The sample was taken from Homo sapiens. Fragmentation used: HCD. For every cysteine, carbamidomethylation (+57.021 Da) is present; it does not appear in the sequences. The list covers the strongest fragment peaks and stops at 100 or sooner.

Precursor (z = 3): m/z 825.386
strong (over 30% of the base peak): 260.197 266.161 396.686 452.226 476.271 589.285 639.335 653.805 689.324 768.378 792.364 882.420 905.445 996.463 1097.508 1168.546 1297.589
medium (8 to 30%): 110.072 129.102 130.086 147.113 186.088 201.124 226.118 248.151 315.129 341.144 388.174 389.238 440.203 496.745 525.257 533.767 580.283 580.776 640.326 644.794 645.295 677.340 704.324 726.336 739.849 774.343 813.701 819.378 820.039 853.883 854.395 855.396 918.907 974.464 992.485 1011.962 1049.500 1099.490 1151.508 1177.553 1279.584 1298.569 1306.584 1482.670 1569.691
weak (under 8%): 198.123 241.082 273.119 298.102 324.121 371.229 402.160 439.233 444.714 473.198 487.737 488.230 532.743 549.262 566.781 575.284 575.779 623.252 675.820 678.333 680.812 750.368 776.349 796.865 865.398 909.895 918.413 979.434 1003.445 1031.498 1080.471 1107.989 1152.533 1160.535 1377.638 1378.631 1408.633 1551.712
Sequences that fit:
* HKGEPQDLSGQEATNNEYSEIK (prob. 99%)
Calculated monoisotopic mass: 2473.1357 Da | Bond coverage: 18 of 21 | Protein: Sialic acid-binding Ig-like lectin 7 (SIGLEC7, Q9Y286) | Protein positions: 443-464 | Precursor neutral mass: 2473.136 Da | Order not fixed by the main ion series: H1-K2, G3-E4, P5-Q6
Fragment annotation:
* 110.072 = immonium H
* 129.102 = y1-H2O+
* 130.086 = y1-NH3+
* 147.113 = y1+
* 186.088 = internal GQ
* 198.123 = internal PQ-CO
* 201.124 = internal LS
* 226.118 = internal PQ
* 248.151 = b2-H2O+
* 260.197 = y2+
* 266.161 = b2+
* 273.119 = internal SGQ
* 315.129 = internal GQE
* 341.144 = internal PQD
* 371.229 = y3-H2O+
* 388.174 = b7-NH3++
* 389.238 = y3+
* 396.686 = b7++
* 402.160 = internal SGQE
* 444.714 = b8-NH3++
* 452.226 = b4+
* 476.271 = y4+
* 487.737 = b9-H2O++
* 488.230 = b9-NH3++
* 496.745 = b9++
* 525.257 = b10++
* 549.262 = y9++
* 575.779 = y10-H2O++
* 580.283 = b11-H2O++
* 580.776 = b11-NH3++
* 589.285 = b11++
* 639.335 = y5+
* 644.794 = b12-H2O++
* 645.295 = b12-NH3++
* 653.805 = b12++
* 677.340 = b6+
* 680.812 = b13-NH3++
* 689.324 = b13++
* 704.324 = y12-H2O++
* 739.849 = b14++
* 750.368 = y6-H2O+
* 768.378 = y6+
* 774.343 = b7-H2O+
* 776.349 = y14-H2O++
* 792.364 = b7+
* 796.865 = b15++
* 819.378 = precursor-H2O+++
* 853.883 = b16++
* 865.398 = y7-NH3+
* 882.420 = y7+
* 905.445 = b8+
* 909.895 = b17-NH3++
* 918.413 = b17++
* 974.464 = b9-H2O+
* 979.434 = y8-NH3+
* 992.485 = b9+
* 996.463 = y8+
* 1003.445 = y18-NH3++
* 1011.962 = y18++
* 1031.498 = b10-H2O+
* 1049.500 = b10+
* 1080.471 = y9-NH3+
* 1097.508 = y9+
* 1107.989 = b20++
* 1151.508 = y10-NH3+
* 1160.535 = b11-NH3+
* 1168.546 = y10+
* 1177.553 = b11+
* 1279.584 = y11-H2O+
* 1297.589 = y11+
* 1306.584 = b12+
* 1377.638 = b13+
* 1378.631 = b13+ isotope
* 1408.633 = y12-NH3+
* 1482.670 = y13+
* 1551.712 = y14-H2O+
* 1569.691 = y14+